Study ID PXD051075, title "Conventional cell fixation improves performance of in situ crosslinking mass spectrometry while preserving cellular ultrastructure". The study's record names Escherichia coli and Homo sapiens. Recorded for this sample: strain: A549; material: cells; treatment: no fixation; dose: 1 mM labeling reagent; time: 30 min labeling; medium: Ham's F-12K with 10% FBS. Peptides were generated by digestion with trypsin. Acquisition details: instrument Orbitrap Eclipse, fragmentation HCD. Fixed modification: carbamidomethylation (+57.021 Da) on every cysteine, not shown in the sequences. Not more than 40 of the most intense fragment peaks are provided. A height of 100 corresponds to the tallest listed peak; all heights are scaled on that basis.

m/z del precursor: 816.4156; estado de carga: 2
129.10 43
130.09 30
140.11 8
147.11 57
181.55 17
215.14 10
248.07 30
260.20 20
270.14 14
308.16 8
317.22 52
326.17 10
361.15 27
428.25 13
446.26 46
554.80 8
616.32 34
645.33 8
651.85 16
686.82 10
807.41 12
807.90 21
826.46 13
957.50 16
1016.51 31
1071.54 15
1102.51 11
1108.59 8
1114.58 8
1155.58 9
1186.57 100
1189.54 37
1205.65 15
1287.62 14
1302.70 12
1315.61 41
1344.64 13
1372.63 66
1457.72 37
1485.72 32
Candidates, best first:
1. SCLVRPLMNDEGLK, probability 0.99
Modified residues: only the fixed ones | Formula: C68H118N20O22S2 | Theoretical neutral mass: 1630.8171 Da | Precursor error: -0.3 ppm | Share of listed intensity explained: 81% | From protein: Aldehyde dehydrogenase, dimeric NADP-preferring (ALDH3A1, P30838)
Explained peaks:
m/z 129.10: y1-18
m/z 130.09: y1-17
m/z 147.11: y1
m/z 248.07: b2
m/z 260.20: y2
m/z 317.22: y3
m/z 361.15: b3
m/z 428.25: y4-18
m/z 446.26: y4
m/z 616.32: b5
m/z 686.82: b12^2
m/z 807.41: p-18^2
m/z 807.90: p-17^2
m/z 826.46: b7
m/z 957.50: b8
m/z 1016.51: y9
m/z 1071.54: b9
m/z 1155.58: y10-17
m/z 1186.57: b10
m/z 1287.62: a11
m/z 1315.61: b11
m/z 1344.64: a12
m/z 1372.63: b12
m/z 1457.72: a13
m/z 1485.72: b13